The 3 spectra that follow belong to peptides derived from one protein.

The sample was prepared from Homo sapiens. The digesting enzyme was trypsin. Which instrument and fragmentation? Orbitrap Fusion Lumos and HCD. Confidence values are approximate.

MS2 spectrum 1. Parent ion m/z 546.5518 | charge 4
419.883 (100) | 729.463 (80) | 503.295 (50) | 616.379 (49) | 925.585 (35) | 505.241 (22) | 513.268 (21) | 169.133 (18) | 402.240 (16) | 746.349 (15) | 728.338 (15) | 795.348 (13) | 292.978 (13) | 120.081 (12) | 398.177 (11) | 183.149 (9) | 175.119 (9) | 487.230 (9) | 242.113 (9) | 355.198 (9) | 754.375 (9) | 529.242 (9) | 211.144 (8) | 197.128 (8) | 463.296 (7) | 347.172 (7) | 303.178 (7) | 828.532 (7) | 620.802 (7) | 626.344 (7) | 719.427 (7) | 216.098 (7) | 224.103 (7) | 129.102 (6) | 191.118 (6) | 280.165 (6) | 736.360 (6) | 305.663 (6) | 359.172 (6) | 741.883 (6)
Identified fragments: {"F immonium": 120.081, "int PV-CO": 169.133, "y(1)": 175.119, "int PL-CO": 183.149, "a(2)": 191.118, "int PV": 197.128, "int PL": 211.144, "int QS": 216.098, "int PGS-H2O": 224.103, "int PGS": 242.113, "y(2)": 303.178, "b(3)": 347.172, "int GSPL": 355.198, "y(8)²⁺": 463.296, "b(5)-H2O": 487.230, "y(4)": 503.295, "b(5)": 505.241, "int PLSSQ": 513.268, "y(5)": 616.379, "y(13)²⁺": 719.427, "b(8)-H2O": 728.338, "y(6)": 729.463, "b(8)": 746.349, "y(7)": 828.532, "y(8)": 925.585}
Interpretation: FAQSAPGSPLSSQPVLITVQR
ID confidence: 0.99

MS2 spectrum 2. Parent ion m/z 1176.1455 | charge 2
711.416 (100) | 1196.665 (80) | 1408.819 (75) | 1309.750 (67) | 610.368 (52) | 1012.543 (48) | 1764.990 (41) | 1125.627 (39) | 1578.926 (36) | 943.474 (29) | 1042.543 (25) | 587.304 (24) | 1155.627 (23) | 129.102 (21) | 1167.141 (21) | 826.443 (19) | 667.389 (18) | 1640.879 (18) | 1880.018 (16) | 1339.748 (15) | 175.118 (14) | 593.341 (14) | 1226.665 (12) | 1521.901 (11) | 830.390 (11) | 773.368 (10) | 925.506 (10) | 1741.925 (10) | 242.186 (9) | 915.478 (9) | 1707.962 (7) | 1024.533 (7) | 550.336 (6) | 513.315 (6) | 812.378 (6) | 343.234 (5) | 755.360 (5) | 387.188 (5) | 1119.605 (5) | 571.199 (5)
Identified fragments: {"y(1)": 175.118, "b(2)": 242.186, "b(3)": 343.234, "y(5)": 513.315, "b(5)": 587.304, "y(6)-NH3": 593.341, "y(6)": 610.368, "y(7)": 711.416, "b(7)-H2O": 755.360, "b(7)": 773.368, "b(8)-H2O": 812.378, "y(8)": 826.443, "b(8)": 830.390, "a(9)": 915.478, "y(9)": 925.506, "b(9)": 943.474, "y(10)": 1012.543, "b(10)-H2O": 1024.533, "b(10)": 1042.543, "y(22)²⁺": 1119.605, "y(11)": 1125.627, "b(11)": 1155.627, "parent-H2O²⁺": 1167.141, "y(12)": 1196.665, "b(12)": 1226.665, "y(13)": 1309.750, "b(13)": 1339.748, "y(14)": 1408.819, "y(15)": 1521.901, "y(16)": 1578.926, "b(16)": 1640.879, "y(17)": 1707.962, "b(17)": 1741.925, "y(18)": 1764.990, "y(19)": 1880.018}
Interpretation: IKTEDGEGIVIALSVDTPPAAVR
ID confidence: 0.99

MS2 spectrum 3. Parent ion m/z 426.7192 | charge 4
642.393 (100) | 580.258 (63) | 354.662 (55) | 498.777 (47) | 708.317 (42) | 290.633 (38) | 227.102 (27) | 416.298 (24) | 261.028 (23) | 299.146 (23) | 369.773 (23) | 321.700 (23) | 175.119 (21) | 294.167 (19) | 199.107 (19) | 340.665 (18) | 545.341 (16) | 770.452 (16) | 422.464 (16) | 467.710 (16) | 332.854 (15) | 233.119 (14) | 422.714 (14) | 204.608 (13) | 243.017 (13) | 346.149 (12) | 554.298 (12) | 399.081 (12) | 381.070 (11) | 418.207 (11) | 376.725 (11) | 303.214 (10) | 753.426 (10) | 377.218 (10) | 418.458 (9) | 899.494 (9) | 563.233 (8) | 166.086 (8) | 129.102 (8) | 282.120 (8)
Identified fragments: {"y(1)": 175.119, "int PE-CO": 199.107, "b(3)²⁺": 204.608, "int PE": 227.102, "b(4)²⁺": 233.119, "b(5)-NH3²⁺": 282.120, "b(5)²⁺": 290.633, "b(2)": 294.167, "y(2)": 303.214, "y(5)²⁺": 321.700, "y(8)³⁺": 332.854, "b(6)-NH3²⁺": 346.149, "b(6)²⁺": 354.662, "y(6)-H2O²⁺": 376.725, "y(6)-NH3²⁺": 377.218, "y(3)": 416.298, "parent-NH3⁴⁺": 422.464, "parent-NH3⁴⁺ M+1": 422.714, "b(8)²⁺": 467.710, "y(8)²⁺": 498.777, "y(4)": 545.341, "y(9)-NH3²⁺": 554.298, "b(5)-NH3": 563.233, "b(5)": 580.258, "y(5)": 642.393, "b(6)": 708.317, "y(6)-NH3": 753.426, "y(6)": 770.452, "y(7)": 899.494}
Interpretation: RHNGDQPEQPELKR
ID confidence: 0.99

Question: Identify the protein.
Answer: Forkhead box protein K2 (FOXK2, Q01167).

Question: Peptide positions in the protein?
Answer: FAQSAPGSPLSSQPVLITVQR (421-441), RHNGDQPEQPELKR (618-631), IKTEDGEGIVIALSVDTPPAAVR (632-654).

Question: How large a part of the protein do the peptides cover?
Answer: A total of 58 of 660 residues (9%).